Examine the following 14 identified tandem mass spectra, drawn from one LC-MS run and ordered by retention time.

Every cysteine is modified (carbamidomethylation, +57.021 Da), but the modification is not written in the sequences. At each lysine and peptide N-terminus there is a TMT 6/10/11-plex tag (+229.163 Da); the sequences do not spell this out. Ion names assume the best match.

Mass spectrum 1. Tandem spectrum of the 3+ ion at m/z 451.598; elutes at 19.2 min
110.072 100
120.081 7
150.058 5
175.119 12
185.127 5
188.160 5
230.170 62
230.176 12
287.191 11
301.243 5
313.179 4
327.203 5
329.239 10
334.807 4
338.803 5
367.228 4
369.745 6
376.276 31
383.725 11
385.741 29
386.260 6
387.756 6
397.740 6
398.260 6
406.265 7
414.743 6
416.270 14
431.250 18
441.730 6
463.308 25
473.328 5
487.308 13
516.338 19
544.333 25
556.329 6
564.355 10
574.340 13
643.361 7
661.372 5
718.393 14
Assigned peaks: y1 = 376.276, y2 = 463.308, y3 = 564.355, y8³⁺ = 313.179, b1 = 329.239, b2 = 416.270, b3 = 487.308, b4 = 574.340, b5 = 661.372, b6 = 718.393, b2-H2O = 398.260, b4-H2O = 556.329, b5-H2O = 643.361, a1 = 301.243, intact tag = 230.170
Peptide: VSASSGATSK
Est. probability: 99%
Elemental formula: C51[13C]8H103N13[15N]2O20; Intensity explained: 41%

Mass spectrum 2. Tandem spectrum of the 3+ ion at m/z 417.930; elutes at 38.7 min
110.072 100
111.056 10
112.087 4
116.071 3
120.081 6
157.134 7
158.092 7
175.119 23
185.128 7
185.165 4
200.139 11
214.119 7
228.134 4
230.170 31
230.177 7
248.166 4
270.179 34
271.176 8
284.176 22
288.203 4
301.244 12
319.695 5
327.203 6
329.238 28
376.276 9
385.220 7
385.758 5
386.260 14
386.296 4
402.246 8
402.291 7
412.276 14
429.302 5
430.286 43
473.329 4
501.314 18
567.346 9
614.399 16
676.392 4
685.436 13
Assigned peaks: y1 = 175.119, y2 = 288.203, y3 = 402.246, y4 = 501.314, y5 = 614.399, y6 = 685.436, b1 = 329.238, b2 = 430.286, b3 = 567.346, b3²⁺ = 284.176, b4²⁺ = 319.695, y1-NH3 = 158.092, y2-NH3 = 271.176, y3-NH3 = 385.220, b2-H2O = 412.276, a1 = 301.244, a2 = 402.291, AL-CO internal = 157.134, AL internal = 185.128, NI-CO internal = 200.139, VN internal = 214.119, NI internal = 228.134, LVN internal = 327.203, H immonium = 110.072, R-NH3 immonium = 112.087, intact tag = 230.170
Peptide: VTHALVNIR
Est. probability: 99%
Elemental formula: C53[13C]4H99N16[15N]O14; Intensity explained: 79%

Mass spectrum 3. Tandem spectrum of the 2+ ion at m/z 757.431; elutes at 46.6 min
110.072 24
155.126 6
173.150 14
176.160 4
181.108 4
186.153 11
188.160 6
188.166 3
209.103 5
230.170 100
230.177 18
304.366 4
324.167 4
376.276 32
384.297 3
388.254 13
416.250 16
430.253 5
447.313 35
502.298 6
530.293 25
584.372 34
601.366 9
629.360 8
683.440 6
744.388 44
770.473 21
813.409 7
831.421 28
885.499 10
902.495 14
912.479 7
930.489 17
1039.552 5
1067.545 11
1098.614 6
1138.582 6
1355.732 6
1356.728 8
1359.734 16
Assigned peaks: y1 = 376.276, y2 = 447.313, y3 = 584.372, y4 = 683.440, y5 = 770.473, y6 = 885.499, y8 = 1098.614, b1 = 416.250, b2 = 530.293, b3 = 629.360, b4 = 744.388, b5 = 831.421, b6 = 930.489, b7 = 1067.545, b8 = 1138.582, b5-H2O = 813.409, b6-H2O = 912.479, a1 = 388.254, a2 = 502.298, a3 = 601.366, a6 = 902.495, a7 = 1039.552, HA-CO internal = 181.108, HA internal = 209.103, SVH internal = 324.167, H immonium = 110.072, intact tag = 230.170
Peptide: WNVDSVHAK
Est. probability: 99%
Elemental formula: C63[13C]8H110N16[15N]2O18; Intensity explained: 83%

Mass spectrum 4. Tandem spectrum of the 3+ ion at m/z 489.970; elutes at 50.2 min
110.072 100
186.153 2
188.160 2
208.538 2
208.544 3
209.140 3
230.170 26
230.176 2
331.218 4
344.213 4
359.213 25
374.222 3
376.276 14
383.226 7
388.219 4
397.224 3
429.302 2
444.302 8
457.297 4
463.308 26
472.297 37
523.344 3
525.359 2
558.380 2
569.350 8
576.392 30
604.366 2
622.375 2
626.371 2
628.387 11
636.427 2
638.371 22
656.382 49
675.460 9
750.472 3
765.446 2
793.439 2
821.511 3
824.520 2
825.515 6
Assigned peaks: y1 = 376.276, y2 = 463.308, y3 = 576.392, y4 = 675.460, b1 = 359.213, b2 = 472.297, b3 = 569.350, b4 = 656.382, b5 = 793.439, b5²⁺ = 397.224, y3-H2O = 558.380, b4-H2O = 638.371, b5-H2O²⁺ = 388.219, a1 = 331.218, a2 = 444.302, a4 = 628.387, a5 = 765.446, H immonium = 110.072, intact tag = 230.170
Peptide: EIPSHVLSK
Est. probability: 99%
Elemental formula: C61[13C]8H116N14[15N]2O18; Intensity explained: 86%

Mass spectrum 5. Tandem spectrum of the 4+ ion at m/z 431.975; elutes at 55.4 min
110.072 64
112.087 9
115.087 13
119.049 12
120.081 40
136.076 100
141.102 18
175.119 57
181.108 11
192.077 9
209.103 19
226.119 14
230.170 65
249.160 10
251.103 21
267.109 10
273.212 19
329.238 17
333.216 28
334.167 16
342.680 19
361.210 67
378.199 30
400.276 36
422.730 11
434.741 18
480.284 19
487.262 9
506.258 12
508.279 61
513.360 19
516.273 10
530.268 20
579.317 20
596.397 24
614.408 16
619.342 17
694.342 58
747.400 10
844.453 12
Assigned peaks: y1 = 175.119, y5²⁺ = 342.680, y6²⁺ = 378.199, y7²⁺ = 434.741, y8²⁺ = 516.273, b1 = 361.210, b2 = 508.279, b3 = 579.317, b4 = 694.342, y4-NH3 = 530.268, y5-NH3²⁺ = 334.167, a1 = 333.216, a2 = 480.284, AH-CO internal = 181.108, AH internal = 209.103, HE internal = 267.109, H immonium = 110.072, R-NH3 immonium = 112.087, F immonium = 120.081, Y immonium = 136.076, intact tag = 230.170
Peptide: MFADYLAHESRR
Est. probability: 99%
Elemental formula: C73[13C]4H118N21[15N]O21S; Intensity explained: 71%
Probable second peptide in the scan: VAITVPAPQLGHHR (4+, m/z 432.01): b2 = 400.276, y4 = 506.258, b3 = 513.360, b4 = 614.408, y5 = 619.342, y6 = 747.400, y7 = 844.453

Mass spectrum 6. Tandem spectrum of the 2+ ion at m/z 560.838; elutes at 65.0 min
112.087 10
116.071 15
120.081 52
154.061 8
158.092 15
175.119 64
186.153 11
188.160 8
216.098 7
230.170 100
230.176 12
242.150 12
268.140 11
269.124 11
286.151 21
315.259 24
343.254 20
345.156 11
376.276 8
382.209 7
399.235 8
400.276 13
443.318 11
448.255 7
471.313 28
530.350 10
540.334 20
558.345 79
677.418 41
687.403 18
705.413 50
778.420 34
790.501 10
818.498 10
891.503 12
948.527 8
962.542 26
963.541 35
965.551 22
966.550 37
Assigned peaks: y1 = 175.119, y7 = 778.420, b1 = 343.254, b2 = 400.276, b3 = 471.313, b4 = 558.345, b5 = 705.413, b6 = 818.498, y1-NH3 = 158.092, y2-NH3 = 286.151, y3-NH3 = 399.235, b4-H2O = 540.334, b5-H2O = 687.403, a1 = 315.259, a3 = 443.318, a4 = 530.350, a5 = 677.418, a6 = 790.501, GAS internal = 216.098, LQ internal = 242.150, R-NH3 immonium = 112.087, F immonium = 120.081, intact tag = 230.170
Peptide: IGASFLQR
Est. probability: 99%
Elemental formula: C48[13C]4H86N13[15N]O13; Intensity explained: 72%

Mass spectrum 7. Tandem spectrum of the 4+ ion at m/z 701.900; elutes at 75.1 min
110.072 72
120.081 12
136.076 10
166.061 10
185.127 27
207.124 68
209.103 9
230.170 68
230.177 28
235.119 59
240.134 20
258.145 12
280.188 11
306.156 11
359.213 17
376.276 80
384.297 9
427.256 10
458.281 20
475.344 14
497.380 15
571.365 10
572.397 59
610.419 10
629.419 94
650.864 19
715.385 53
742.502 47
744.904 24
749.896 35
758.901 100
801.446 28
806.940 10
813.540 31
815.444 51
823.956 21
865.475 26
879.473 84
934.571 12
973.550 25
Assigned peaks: y1 = 376.276, y2 = 475.344, y3 = 572.397, y4 = 629.419, y5 = 742.502, y6 = 813.540, b1 = 359.213, b2 = 458.281, b3 = 571.365, b9²⁺ = 650.864, b10²⁺ = 715.385, b11²⁺ = 758.901, b12²⁺ = 815.444, b13²⁺ = 879.473, y13-NH3²⁺ = 801.446, b11-H2O²⁺ = 749.896, AL internal = 185.127, PH-CO internal = 207.124, HA internal = 209.103, PH internal = 235.119, PHA internal = 306.156, H immonium = 110.072, F immonium = 120.081, intact tag = 230.170
Peptide: EVINRPFTNESLQPHALGPVK
Est. probability: 99%
Elemental formula: C121[13C]8H208N32[15N]2O35; Intensity explained: 81%

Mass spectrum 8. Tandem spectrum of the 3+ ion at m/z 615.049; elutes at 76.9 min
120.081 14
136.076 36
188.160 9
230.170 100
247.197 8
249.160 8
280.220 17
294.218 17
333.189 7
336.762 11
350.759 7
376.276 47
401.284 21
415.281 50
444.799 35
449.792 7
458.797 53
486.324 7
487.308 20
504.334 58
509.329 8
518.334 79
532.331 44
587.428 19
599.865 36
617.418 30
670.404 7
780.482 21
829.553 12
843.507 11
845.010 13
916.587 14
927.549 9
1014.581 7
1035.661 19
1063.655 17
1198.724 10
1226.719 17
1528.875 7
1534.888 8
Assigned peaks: y1 = 376.276, y2 = 504.334, y3 = 617.418, y4 = 780.482, y5 = 927.549, y6 = 1014.581, b1 = 587.428, b1²⁺ = 294.218, b2²⁺ = 350.759, b3 = 829.553, b3²⁺ = 415.281, b4 = 916.587, b4²⁺ = 458.797, b5 = 1063.655, b5²⁺ = 532.331, b6 = 1226.719, b7²⁺ = 670.404, y2-H2O = 486.324, y2-NH3 = 487.308, b4-H2O²⁺ = 449.792, a5 = 1035.661, a6 = 1198.724, F immonium = 120.081, Y immonium = 136.076, intact tag = 230.170
Peptide: KLESFYIQK
Est. probability: 99%
Elemental formula: C79[13C]12H146N15[15N]3O21; Intensity explained: 70%

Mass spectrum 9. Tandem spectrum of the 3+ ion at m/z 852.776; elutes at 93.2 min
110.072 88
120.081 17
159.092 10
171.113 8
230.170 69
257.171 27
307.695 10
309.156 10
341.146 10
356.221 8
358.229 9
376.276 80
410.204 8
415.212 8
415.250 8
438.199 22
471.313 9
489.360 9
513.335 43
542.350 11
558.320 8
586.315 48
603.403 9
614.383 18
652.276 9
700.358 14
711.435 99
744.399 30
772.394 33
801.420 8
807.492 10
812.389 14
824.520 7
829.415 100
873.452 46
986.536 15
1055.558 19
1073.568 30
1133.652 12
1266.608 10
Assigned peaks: y1 = 376.276, y2 = 513.335, y2²⁺ = 257.171, y3 = 614.383, y3²⁺ = 307.695, y4 = 711.435, y4²⁺ = 356.221, y5 = 824.520, b2 = 415.250, b4 = 586.315, b5 = 772.394, b6 = 829.415, b11 = 1266.608, y5-NH3 = 807.492, b6-NH3 = 812.389, a4 = 558.320, a5 = 744.399, a6 = 801.420, GPPG internal = 309.156, PGGE internal = 341.146, PPGGE internal = 438.199, H immonium = 110.072, F immonium = 120.081, W immonium = 159.092, intact tag = 230.170
Peptide: GQGNWGPPGGEMTFSIPTHK
Est. probability: 99%
Elemental formula: C109[13C]8H176N28[15N]2O32S; Intensity explained: 78%
Probable second peptide in the scan: QLASEDISHITPTQGFNIK (3+, m/z 853.14): b2 = 471.313, y2 = 489.360, b3 = 542.350, y3 = 603.403, b6 = 873.452, b7 = 986.536, b8 = 1073.568, y8 = 1133.652

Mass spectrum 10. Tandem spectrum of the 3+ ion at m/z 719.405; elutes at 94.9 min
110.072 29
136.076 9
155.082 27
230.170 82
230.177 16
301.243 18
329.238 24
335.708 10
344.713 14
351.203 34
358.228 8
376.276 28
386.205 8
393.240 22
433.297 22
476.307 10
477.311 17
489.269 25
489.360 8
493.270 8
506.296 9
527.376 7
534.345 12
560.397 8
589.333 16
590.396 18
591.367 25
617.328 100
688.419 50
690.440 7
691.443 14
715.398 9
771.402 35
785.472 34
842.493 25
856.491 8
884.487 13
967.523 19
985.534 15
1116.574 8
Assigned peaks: y1 = 376.276, y2 = 433.297, y3 = 534.345, y4 = 591.367, y5 = 688.419, y5²⁺ = 344.713, y6 = 785.472, y6²⁺ = 393.240, y7 = 842.493, b2 = 358.228, b3 = 489.269, b4 = 617.328, b6 = 771.402, b7 = 884.487, b8 = 985.534, b9 = 1116.574, y5-H2O²⁺ = 335.708, b8-H2O = 967.523, a4 = 589.333, a7 = 856.491, PG internal = 155.082, VGPP internal = 351.203, intact tag = 230.170
Peptide: AGMQPGLTMVVGPPGTGK
Est. probability: 99%
Elemental formula: C89[13C]8H164N22[15N]2O26S2; Intensity explained: 74%

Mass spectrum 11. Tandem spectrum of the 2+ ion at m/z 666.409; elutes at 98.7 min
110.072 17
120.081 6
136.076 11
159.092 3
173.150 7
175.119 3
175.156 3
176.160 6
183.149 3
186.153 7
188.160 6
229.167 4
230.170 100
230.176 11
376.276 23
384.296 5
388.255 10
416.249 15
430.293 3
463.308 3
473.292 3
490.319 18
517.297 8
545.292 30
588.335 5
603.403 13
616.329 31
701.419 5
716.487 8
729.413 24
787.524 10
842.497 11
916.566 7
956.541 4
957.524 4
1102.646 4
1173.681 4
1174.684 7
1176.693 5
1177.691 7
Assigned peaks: y1 = 376.276, y2 = 490.319, y3 = 603.403, y4 = 716.487, y5 = 787.524, y6 = 916.566, b1 = 416.249, b2 = 545.292, b3 = 616.329, b4 = 729.413, b5 = 842.497, b6 = 956.541, y2-NH3 = 473.292, a1 = 388.255, a2 = 517.297, a3 = 588.335, a4 = 701.419, W immonium = 159.092, intact tag = 230.170
Peptide: WEALLNK
Est. probability: 99%
Elemental formula: C57[13C]8H104N12[15N]2O15; Intensity explained: 72%

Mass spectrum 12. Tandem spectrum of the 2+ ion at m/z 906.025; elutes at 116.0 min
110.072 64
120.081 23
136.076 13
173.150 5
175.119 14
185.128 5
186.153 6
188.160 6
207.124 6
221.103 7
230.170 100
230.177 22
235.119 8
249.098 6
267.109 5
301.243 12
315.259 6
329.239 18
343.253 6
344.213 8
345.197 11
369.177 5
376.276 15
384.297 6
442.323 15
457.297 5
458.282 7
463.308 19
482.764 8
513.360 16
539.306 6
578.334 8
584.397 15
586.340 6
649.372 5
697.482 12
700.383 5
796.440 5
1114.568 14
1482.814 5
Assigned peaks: y1 = 175.119, y10 = 1114.568, y14 = 1482.814, b1 = 329.239, b2 = 442.323, b3 = 513.360, b4 = 584.397, b5 = 697.482, a1 = 301.243, PAAE internal = 369.177, intact tag = 230.170
Peptide: VLAALPAAELVQACR
Est. probability: 90%
Elemental formula: C77[13C]4H140N21[15N]O22S; Intensity explained: 43%

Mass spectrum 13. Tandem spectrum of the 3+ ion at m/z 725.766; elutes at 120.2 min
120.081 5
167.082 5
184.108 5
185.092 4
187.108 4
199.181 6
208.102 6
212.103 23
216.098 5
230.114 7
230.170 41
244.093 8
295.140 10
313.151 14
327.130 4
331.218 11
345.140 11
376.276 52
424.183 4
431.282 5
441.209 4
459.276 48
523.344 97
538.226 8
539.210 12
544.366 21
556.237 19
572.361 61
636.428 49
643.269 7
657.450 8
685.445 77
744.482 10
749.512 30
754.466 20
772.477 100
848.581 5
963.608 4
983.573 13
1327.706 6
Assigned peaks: y1 = 376.276, y2 = 523.344, y3 = 636.428, y4 = 749.512, y5 = 848.581, y6 = 963.608, b1 = 331.218, b2 = 459.276, b3 = 572.361, b4 = 685.445, b5 = 772.477, b7 = 983.573, b10 = 1327.706, b5-H2O = 754.466, a2 = 431.282, a3 = 544.366, a4 = 657.450, a5 = 744.482, SP-H2O internal = 167.082, PN-CO internal = 184.108, SP internal = 185.092, PN internal = 212.103, NT internal = 216.098, TQ internal = 230.114, QD internal = 244.093, PNT-H2O internal = 295.140, PNT internal = 313.151, TQD-H2O internal = 327.130, TQD internal = 345.140, PNTQ internal = 441.209, PNTQD internal = 556.237, F immonium = 120.081, intact tag = 230.170
Peptide: TQILSPNTQDVLIFK
Est. probability: 99%
Elemental formula: C94[13C]8H169N21[15N]2O28; Intensity explained: 94%

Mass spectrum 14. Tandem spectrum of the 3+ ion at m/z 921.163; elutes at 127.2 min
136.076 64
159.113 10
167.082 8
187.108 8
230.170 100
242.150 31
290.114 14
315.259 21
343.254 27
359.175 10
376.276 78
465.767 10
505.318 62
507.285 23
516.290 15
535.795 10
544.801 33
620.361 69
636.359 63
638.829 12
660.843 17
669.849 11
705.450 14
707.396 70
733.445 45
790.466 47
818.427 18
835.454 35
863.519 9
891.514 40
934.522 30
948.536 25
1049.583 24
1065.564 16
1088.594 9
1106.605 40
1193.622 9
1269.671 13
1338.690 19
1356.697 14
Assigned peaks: y1 = 376.276, y2 = 505.318, y3 = 636.359, y4 = 707.396, y5 = 835.454, y6 = 934.522, y7 = 1065.564, y8 = 1193.622, b1 = 343.254, b3 = 620.361, b4 = 733.445, b5 = 790.466, b6 = 891.514, b7 = 948.536, b8 = 1049.583, b9 = 1106.605, b10 = 1269.671, b11 = 1356.697, y5-NH3 = 818.427, b9-H2O = 1088.594, b11-H2O = 1338.690, a1 = 315.259, a4 = 705.450, a6 = 863.519, SV-CO internal = 159.113, SV internal = 187.108, LQ internal = 242.150, QMV internal = 359.175, Y immonium = 136.076, intact tag = 230.170
Peptide: IYNLGTGTGYSVLQMVQAMEK
Est. probability: 99%
Elemental formula: C117[13C]8H203N27[15N]2O36S2; Intensity explained: 87%

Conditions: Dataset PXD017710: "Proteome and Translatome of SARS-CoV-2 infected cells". Species of origin: Homo sapiens. The sample: run type: fraction series; material: cells; fraction: 7. Digestion enzyme: trypsin. Run on Q Exactive HF, fragmented with HCD.